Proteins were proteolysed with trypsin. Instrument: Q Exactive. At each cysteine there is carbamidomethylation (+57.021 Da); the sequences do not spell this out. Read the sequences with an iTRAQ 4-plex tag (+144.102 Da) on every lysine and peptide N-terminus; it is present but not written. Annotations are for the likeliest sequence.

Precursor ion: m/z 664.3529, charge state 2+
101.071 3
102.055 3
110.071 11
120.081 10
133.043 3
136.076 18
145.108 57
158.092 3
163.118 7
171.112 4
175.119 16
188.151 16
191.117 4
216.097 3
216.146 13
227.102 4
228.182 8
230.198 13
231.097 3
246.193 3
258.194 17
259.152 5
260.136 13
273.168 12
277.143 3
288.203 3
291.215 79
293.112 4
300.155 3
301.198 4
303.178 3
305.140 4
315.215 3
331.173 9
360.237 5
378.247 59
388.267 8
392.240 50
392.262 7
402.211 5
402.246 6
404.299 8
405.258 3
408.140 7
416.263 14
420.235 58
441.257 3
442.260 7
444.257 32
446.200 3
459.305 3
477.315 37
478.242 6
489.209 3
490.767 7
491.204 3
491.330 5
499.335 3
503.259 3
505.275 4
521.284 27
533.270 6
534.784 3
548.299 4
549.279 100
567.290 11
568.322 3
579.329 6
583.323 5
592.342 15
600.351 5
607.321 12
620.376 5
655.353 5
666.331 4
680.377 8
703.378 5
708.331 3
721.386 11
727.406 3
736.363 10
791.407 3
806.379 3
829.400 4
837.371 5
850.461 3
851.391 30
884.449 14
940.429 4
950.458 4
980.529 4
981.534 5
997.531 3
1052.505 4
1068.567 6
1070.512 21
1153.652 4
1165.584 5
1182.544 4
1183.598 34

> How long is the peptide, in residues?
Residues: 9.

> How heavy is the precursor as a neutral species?
With 1.00728 as the proton mass, (m/z − 1.00728) × 2 = 1326.691 Da.

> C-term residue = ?
K (lysine).

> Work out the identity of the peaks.
291.215 (y1 +K), 378.247 (y2 +S), 477.315 (y3 +V), 592.342 (y4 +D), 721.386 (y5 +E), 884.449 (y6 +Y), 1070.512 (y8 +GE), 258.194 (b1 +L), 315.215 (b2 +G), 444.257 (b3 +E), 607.321 (b4 +Y), 736.363 (b5 +E), 851.391 (b6 +D), 950.458 (b7 +V), 360.237 (y2-H2O), 459.305 (y3-H2O), 703.378 (y5-H2O), 1052.505 (y8-H2O), 230.198 (a1), 416.263 (a3), 579.329 (a4), 655.353 (prec-H2O 2+), 408.140 (YED internal), 102.055 (Imm-E), 136.076 (Imm-Y), 145.108 (intact tag)

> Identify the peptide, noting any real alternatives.
LGEYEDVSK [confident]

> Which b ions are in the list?
b1, b2, b3, b4, b5, b6 and b7.

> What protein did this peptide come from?
Tubulin-folding cofactor B (Tbcb, Q9D1E6), residues 95 to 103.

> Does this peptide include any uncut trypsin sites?
No missed sites.

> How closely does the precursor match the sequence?
Theoretical m/z 664.3528; mass error +0.1 ppm.